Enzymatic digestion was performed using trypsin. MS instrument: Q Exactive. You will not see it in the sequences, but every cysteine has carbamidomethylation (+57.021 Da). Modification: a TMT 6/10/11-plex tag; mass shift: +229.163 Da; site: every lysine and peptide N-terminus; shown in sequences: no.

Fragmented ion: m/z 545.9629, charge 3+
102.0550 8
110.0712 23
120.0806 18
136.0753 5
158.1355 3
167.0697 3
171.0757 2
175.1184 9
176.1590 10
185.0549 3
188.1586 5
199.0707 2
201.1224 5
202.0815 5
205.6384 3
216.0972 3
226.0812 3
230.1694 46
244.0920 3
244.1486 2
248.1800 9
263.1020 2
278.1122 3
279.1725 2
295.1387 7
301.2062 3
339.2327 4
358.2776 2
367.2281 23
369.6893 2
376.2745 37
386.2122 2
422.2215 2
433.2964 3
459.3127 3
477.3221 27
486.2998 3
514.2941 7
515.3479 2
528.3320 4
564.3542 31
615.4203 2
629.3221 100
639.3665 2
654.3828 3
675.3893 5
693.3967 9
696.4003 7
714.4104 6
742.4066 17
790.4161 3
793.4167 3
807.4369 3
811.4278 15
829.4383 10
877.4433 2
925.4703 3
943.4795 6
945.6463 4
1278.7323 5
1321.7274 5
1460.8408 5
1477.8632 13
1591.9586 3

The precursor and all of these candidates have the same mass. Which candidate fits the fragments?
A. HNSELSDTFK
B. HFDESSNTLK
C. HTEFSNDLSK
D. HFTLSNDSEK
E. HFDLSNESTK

Chosen: E (HFDLSNESTK). Match counts for b and y ions: 2 for A, 4 for B, 2 for C, 3 for D and 11 for E.

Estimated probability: 0.99
Peak labels: y1+ at 376.2745; y2+ at 477.3221; y3+ at 564.3542; y4+ at 693.3967; y5+ at 807.4369; b1+ at 367.2281; b2+ at 514.2941; b3+ at 629.3221; b4+ at 742.4066; b5+ at 829.4383; b6+ at 943.4795; y2-H2O+ at 459.3127; y4-H2O+ at 675.3893; y5-NH3+ at 790.4161; y6-NH3+ at 877.4433; b5-H2O+ at 811.4278; b6-H2O+ at 925.4703; a1+ at 339.2327; a2+ at 486.2998; a4+ at 714.4104; internal LS at 201.1224; internal SN at 202.0815; internal NE-CO at 216.0972; internal NE-H2O at 226.0812; internal NE at 244.0920; internal FD at 263.1020; E immonium at 102.0550; H immonium at 110.0712; F immonium at 120.0806; intact tag at 230.1694